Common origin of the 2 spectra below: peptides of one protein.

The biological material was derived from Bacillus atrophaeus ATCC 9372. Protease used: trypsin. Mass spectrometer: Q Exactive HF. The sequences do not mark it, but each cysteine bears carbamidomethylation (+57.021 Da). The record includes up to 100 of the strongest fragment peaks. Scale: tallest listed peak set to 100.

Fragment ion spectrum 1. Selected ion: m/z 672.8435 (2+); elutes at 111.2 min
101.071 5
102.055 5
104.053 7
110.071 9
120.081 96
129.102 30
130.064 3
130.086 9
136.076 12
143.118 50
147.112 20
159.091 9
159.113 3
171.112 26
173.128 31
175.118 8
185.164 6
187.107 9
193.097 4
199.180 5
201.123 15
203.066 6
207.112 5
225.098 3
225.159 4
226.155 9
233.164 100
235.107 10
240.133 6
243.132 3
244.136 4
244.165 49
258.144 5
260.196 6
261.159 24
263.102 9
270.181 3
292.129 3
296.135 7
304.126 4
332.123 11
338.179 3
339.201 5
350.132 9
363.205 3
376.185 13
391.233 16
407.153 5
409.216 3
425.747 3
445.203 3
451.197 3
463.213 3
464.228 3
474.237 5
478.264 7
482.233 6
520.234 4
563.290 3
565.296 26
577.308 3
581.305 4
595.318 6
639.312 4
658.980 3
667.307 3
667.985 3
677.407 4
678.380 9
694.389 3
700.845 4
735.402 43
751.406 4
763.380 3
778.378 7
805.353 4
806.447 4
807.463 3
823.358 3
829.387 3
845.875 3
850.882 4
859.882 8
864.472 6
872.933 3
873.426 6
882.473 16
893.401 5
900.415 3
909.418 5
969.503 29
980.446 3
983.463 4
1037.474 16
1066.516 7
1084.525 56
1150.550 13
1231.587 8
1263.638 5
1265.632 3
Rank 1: LFDSFGISSFPK (confidence 99%)
Fragment assignments: 120.081 imm F, 129.102 y1-H2O, 130.086 y1-NH3, 147.112 y1, 173.128 int(IS-CO), 201.123 int(IS), 203.066 int(DS), 207.112 int(SF-CO), 226.155 y2-H2O, 233.164 a2, 235.107 int(SF), 240.133 int(GIS-H2O), 244.165 y2, 258.144 int(GIS), 261.159 b2, 263.102 int(FD), 292.129 int(SFG), 332.123 int(FDS-H2O), 350.132 int(FDS), 376.185 b3, 391.233 y3, 407.153 int(DSFG), 445.203 b4-H2O, 463.213 b4, 478.264 y4, 565.296 y5, 639.312 a6, 667.307 b6, 678.380 y6, 735.402 y7, 882.473 y8, 969.503 y9, 1066.516 y10-H2O, 1084.525 y10, 1231.587 y11
Likely interfering peptide: GIVSVASHIIGSDMQQMIK, 3+, precursor 672.02. Ions: 171.112 b2, 260.196 y2, 270.181 b3, 751.406 b8, 980.446 y8, 1037.474 y9, 1150.550 y10, 1263.638 y11

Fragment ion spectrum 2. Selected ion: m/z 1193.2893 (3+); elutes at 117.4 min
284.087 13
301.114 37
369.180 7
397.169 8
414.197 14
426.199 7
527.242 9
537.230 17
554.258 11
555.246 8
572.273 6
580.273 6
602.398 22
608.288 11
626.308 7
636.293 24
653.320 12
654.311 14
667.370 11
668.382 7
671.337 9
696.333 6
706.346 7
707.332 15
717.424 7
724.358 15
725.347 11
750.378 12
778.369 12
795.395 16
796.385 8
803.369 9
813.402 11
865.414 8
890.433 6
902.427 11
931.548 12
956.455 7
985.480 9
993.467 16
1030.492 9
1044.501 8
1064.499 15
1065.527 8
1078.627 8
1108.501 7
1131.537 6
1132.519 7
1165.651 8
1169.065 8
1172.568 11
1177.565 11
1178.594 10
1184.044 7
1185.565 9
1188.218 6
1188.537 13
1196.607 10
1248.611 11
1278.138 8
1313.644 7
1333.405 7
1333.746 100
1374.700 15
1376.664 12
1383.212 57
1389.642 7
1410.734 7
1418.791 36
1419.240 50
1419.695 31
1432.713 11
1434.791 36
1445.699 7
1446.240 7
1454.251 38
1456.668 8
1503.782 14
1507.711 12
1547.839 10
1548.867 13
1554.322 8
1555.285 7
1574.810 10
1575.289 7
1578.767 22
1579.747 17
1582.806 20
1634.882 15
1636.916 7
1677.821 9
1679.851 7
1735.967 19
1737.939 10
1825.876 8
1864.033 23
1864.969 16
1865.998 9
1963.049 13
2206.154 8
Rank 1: GNELGTVAAPLYWNEVQTSLTPASFTIDTVVKR (confidence 99%)
Fragment assignments: 284.087 b3-NH3, 301.114 b3, 397.169 b4-NH3, 414.197 b4, 554.258 b6-H2O, 555.246 b6-NH3, 572.273 b6, 602.398 y5, 653.320 b7-H2O, 654.311 b7-NH3, 667.370 y12++, 671.337 b7, 717.424 y6, 724.358 b8-H2O, 725.347 b8-NH3, 795.395 b9-H2O, 796.385 b9-NH3, 803.369 int(PLYWNE), 813.402 b9, 931.548 y8, 1078.627 y9, 1165.651 y10, 1196.607 y21++, 1278.138 y22++, 1333.746 y12, 1374.700 y24-NH3++, 1383.212 y24++, 1434.791 y13, 1454.251 y26++, 1503.782 y27++, 1554.322 y28++, 1582.806 y29++, 1634.882 y15, 1735.967 y16, 1825.876 b17-NH3, 1864.033 y17, 1963.049 y18, 2206.154 y20

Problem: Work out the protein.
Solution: DNA ligase (ATP) (ligD, A0ABM5LVD2).

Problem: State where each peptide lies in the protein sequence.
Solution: LFDSFGISSFPK (457-468), GNELGTVAAPLYWNEVQTSLTPASFTIDTVVKR (544-576).

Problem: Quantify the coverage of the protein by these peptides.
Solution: In residues: 45 of 607, or 7%.